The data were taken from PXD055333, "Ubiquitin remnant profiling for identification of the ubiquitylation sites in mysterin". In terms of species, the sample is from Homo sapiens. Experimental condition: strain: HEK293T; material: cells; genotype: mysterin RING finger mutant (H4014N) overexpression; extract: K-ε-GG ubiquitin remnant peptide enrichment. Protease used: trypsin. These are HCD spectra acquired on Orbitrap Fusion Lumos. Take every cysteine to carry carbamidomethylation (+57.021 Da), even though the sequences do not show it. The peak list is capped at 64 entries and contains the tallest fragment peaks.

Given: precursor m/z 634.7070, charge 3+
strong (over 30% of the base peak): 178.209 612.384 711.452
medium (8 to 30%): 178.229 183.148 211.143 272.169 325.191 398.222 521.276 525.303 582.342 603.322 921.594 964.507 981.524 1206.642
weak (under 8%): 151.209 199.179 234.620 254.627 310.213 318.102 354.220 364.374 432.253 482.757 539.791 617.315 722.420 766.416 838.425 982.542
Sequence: FLHGK(+114.04)LGNPIVPLNIR [90%]
Modifications: a diglycine remnant of ubiquitin on K5
Cleavages seen: 5 of 15
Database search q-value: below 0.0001
Organism: Homo sapiens
Precursor neutral mass: 1901.099 Da
Residues the ladder does not order: F1-H3, G4-N8, P12-R16
Peak identities:
612.384,y(5)
711.452,y(6)
921.594,y(8)
398.222,b(3)
981.524,b(8)
539.791,b(9)++
964.507,b(8)-NH3
482.757,b(8)-NH3++
183.148,int. PI-CO
211.143,int. PI
310.213,int. PIV